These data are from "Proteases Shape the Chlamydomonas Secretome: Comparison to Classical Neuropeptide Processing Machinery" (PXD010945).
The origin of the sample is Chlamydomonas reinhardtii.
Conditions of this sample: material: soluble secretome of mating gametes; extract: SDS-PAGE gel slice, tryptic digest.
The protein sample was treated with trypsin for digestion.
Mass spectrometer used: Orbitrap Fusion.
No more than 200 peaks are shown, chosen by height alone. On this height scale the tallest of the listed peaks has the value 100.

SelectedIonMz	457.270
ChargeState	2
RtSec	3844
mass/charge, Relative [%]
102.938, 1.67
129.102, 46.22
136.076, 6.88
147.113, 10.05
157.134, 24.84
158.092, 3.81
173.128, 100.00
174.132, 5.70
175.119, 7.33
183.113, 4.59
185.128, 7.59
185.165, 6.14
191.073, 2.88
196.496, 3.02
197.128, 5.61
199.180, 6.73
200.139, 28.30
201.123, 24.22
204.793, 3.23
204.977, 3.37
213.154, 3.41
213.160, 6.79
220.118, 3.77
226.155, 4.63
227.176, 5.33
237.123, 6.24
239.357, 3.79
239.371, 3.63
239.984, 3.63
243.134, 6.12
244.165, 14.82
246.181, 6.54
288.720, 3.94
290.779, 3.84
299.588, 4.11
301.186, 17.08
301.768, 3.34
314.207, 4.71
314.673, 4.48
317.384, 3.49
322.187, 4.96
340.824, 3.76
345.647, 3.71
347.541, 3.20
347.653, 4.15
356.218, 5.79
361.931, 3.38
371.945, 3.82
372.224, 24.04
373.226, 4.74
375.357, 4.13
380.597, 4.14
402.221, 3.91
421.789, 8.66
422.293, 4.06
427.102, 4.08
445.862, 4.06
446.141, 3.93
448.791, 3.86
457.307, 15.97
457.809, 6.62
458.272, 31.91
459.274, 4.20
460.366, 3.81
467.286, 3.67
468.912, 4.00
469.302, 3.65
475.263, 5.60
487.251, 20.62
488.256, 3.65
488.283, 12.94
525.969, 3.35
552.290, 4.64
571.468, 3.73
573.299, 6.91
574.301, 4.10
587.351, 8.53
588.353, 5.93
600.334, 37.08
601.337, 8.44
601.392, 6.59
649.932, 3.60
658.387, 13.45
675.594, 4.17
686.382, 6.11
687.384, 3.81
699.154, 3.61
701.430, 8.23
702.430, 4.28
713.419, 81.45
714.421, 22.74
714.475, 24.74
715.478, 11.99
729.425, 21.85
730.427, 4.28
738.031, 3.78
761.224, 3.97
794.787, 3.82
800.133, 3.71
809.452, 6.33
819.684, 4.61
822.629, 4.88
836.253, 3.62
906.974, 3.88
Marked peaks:
147.113	y1 +K
244.165	y2 +P
301.186	y3 +G
372.224	y4 +A
487.251	y5 +D
600.334	y6 +I
713.419	y7 +L
201.123	b2 +SL
314.207	b3 +L
129.102	y1-H2O
226.155	y2-H2O
183.113	b2-H2O
173.128	a2
199.180	int(LL-CO)
227.176	int(LL)
174.132	a2 iso1
373.226	y4 iso1
488.256	y5 iso1
601.337	y6 iso1
714.421	y7 iso1
ID: SLLIDAGPK
How sure: 99%
Calculated mass: 912.5280 Da
Explained intensity: 46%
Order not shown by the fragments: S1-L2